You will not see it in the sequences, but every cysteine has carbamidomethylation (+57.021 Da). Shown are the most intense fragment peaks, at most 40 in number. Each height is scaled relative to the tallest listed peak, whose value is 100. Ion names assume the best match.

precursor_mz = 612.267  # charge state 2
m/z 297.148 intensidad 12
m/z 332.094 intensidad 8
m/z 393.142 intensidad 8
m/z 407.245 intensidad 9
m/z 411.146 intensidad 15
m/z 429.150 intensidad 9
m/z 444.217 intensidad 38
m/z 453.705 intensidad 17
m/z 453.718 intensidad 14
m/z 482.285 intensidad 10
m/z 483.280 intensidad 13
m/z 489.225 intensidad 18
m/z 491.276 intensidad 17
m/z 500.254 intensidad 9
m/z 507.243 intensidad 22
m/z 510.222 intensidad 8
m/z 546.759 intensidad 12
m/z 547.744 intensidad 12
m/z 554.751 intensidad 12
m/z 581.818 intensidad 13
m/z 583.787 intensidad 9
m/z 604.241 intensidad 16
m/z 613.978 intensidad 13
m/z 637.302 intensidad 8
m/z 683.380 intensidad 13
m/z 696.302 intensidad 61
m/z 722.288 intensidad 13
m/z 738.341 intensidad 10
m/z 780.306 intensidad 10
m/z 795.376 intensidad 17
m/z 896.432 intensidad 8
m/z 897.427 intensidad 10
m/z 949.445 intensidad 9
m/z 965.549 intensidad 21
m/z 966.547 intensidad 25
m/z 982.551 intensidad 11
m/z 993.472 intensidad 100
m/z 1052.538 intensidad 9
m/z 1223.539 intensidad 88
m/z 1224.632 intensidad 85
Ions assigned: y4 at 444.217, y6 +HD at 696.302, y7 +V at 795.376, y8 +T at 896.432, y9 +P at 993.472, y10(2+) +D at 554.751, b7 at 780.306, b4-H2O at 411.146, b5-H2O at 510.222
Candidate sequences:
1. DDPTVHDGPDR	99%
Mods: none
Calculated monoisotopic mass: 1222.5214 Da
Explained intensity: 33%
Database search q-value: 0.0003
From protein: Inositol hexakisphosphate kinase 1 (Ip6k1, Q6PD10)
Residues: 402-412
Species: Mus musculus
Precursor neutral mass: 1222.519 Da
Stretches of unproven order: H6-D7, G8-R11

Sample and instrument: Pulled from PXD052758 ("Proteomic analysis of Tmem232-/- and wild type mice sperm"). Sample: Mus musculus. Experimental condition: material: sperm from caudal epididymis; time: 8 weeks old; multiplexed genotypes: Tmem232 knockout and wild type. Enzymatic digestion was performed using trypsin. The measurements were made on timsTOF Pro. These are deconvoluted peaks, so an ion of higher charge, the precursor included, can appear at its 1+ m/z.